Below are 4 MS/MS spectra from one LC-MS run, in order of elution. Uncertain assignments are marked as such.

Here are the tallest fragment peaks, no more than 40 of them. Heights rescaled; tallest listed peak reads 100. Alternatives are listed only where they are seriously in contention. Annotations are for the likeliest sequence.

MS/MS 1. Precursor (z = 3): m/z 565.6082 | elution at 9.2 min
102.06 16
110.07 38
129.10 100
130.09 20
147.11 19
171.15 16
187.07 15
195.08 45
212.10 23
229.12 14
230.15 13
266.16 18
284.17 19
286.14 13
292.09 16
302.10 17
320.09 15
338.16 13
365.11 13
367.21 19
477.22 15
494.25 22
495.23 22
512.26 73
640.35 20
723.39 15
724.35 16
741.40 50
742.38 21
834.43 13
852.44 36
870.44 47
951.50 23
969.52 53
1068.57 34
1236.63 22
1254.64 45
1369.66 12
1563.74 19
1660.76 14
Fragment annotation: 147.11 is y(1), 284.17 is y(2), 512.26 is y(5), 640.35 is y(6), 741.40 is y(7), 870.44 is y(8), 969.52 is y(9), 1254.64 is y(12), 1369.66 is y(13), 212.10 is b(2), 129.10 is y(1)-18, 130.09 is y(1)-17, 266.16 is y(2)-18, 495.23 is y(5)-17, 723.39 is y(7)-18, 852.44 is y(8)-18, 951.50 is y(9)-18, 1236.63 is y(12)-18, 1563.74 is y(15)-17, 195.08 is b(2)-17, 187.07 is int. GE, 229.12 is int. EV, 230.15 is int. TK, 286.14 is int. GEV, 302.10 is int. N(deam)GE, 102.06 is imm. E, 110.07 is imm. H
Rank 1: NPNN(deam)GEVVETKGGNHK
Conf.: likely
Alternatives: NPN(deam)NGEVVETKGGNHK (unlikely)

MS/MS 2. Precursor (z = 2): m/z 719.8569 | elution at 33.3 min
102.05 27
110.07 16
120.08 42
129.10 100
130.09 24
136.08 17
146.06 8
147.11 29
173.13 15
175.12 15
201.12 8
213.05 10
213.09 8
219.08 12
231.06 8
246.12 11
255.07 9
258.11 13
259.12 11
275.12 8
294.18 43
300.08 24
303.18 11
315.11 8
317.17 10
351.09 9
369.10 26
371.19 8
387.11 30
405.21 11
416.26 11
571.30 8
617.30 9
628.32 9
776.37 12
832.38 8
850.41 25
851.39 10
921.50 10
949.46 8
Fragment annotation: 147.11 is y(1), 294.18 is y(2), 921.50 is y(7), 231.06 is b(2), 129.10 is y(1)-18, 130.09 is y(1)-17, 405.21 is y(3)-18, 776.37 is y(6)-17, 213.05 is b(2)-18, 300.08 is b(3)-18, 387.11 is b(4)-18, 371.19 is int. QEL, 102.05 is imm. E, 120.08 is imm. F
Rank 1: (fo)-SDSSLKQELEFK
Conf.: unlikely
Alternatives: none close

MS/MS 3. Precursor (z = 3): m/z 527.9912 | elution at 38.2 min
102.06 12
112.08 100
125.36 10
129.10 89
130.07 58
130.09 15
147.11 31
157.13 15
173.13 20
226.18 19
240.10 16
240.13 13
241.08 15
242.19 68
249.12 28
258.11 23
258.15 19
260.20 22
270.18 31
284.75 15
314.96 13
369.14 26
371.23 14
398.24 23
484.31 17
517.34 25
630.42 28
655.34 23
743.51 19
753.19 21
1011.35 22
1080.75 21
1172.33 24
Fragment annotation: 147.11 is y(1), 260.20 is y(2), 517.34 is y(4), 630.42 is y(5), 743.51 is y(6), 270.18 is b(2), 398.24 is b(3), 655.34 is b(5), 130.09 is y(1)-17, 129.10 is a(1), 242.19 is a(2), 240.10 is int. QE-18, 240.13 is int. EK-18, 258.11 is int. QE, 258.15 is int. EK, 371.23 is int. LEK, 484.31 is int. LLEK, 102.06 is imm. E
Rank 1: K(fo)LQEQLALLEKLK
Conf.: possible
Alternatives: (fo)-KLQEQLALLEKLK (unlikely)
These differ only in where the modification sits.

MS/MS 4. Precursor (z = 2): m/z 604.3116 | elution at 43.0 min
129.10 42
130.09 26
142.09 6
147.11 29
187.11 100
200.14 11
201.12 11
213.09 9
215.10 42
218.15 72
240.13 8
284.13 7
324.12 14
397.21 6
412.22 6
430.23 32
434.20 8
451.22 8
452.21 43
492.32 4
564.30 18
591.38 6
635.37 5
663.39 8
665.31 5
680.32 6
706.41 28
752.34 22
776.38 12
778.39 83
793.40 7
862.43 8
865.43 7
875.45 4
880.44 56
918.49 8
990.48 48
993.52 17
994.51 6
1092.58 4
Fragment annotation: 147.11 is y(1), 218.15 is y(2), 430.23 is y(4), 284.13 is y(5)^2, 680.32 is y(6), 793.40 is y(7), 397.21 is y(7)^2, 880.44 is y(8), 993.52 is y(9), 215.10 is b(2), 778.39 is b(7), 875.45 is b(8), 990.48 is b(9), 129.10 is y(1)-18, 130.09 is y(1)-17, 200.14 is y(2)-18, 201.12 is y(2)-17, 412.22 is y(4)-18, 776.38 is y(7)-17, 862.43 is y(8)-18, 187.11 is a(2), 213.09 is int. PD, 451.22 is int. SLLD(na)
Rank 1: DVISLLDPDAK and a sodium ion in place of a proton (+21.982 Da), position not fixed by the fragments
Conf.: probable
Alternatives: none close

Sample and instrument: Species: Pseudomonas aeruginosa PAO1. Conditions of this sample: strain: MPAO1 mvaU-His; material: purified MvaU-His protein (gel band). The sample was digested using trypsin. Recorded on Q Exactive.